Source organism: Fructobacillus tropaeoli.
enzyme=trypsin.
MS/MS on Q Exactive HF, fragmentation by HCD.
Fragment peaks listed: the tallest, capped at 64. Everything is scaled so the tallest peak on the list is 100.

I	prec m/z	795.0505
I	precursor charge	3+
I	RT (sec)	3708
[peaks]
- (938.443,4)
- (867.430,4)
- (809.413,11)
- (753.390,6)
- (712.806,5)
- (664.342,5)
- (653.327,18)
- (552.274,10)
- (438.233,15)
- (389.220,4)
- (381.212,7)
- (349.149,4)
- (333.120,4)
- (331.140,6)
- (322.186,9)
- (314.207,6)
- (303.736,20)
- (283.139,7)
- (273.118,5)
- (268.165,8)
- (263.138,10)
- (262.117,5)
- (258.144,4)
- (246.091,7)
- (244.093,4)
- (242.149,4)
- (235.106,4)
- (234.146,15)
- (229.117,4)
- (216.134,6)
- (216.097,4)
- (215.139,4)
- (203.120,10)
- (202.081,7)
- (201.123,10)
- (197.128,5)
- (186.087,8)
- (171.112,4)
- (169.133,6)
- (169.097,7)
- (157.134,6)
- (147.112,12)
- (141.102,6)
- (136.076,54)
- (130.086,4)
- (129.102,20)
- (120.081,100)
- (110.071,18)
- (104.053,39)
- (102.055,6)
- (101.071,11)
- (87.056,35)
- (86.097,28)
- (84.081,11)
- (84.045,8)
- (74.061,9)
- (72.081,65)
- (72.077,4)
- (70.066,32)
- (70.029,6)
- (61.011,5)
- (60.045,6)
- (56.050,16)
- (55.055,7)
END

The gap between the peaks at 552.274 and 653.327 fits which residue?
The difference is 101.053, which corresponds to threonine (T), residue mass 101.048.

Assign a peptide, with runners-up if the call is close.
ALHGTTTANFSNMVEGVTNGFSK (almost certain, 99%)

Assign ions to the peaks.
60.045 is Imm-S, 72.081 is Imm-V, 74.061 is y_1(2+), 84.045 is Imm-E-H2O, 84.081 is Imm-K-NH3, 86.097 is Imm-L/I, 87.056 is Imm-N, 102.055 is Imm-E, 104.053 is Imm-M, 110.071 is Imm-H, 120.081 is Imm-F, 129.102 is y_1-H2O, 130.086 is y_1-NH3, 147.112 is y_1, 157.134 is a_2, 186.087 is int(AN), 201.123 is int(VT), 202.081 is int(SN), 216.097 is int(TN), 216.134 is y_2-H2O, 229.117 is int(VE), 234.146 is y_2, 235.106 is int(FS), 246.091 is int(NM), 258.144 is int(GVT), 262.117 is int(NF), 273.118 is int(TNG), 322.186 is b_3, 331.140 is int(NFS-H2O), 333.120 is int(SNM), 349.149 is int(NFS), 381.212 is y_3, 438.233 is y_4, 552.274 is y_5, 653.327 is y_6, 664.342 is b_7-H2O, 753.390 is b_8, 809.413 is y_8, 867.430 is b_9, 938.443 is y_9

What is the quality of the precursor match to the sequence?
Since the calculated m/z is 795.0497, the error works out to +0.9 ppm.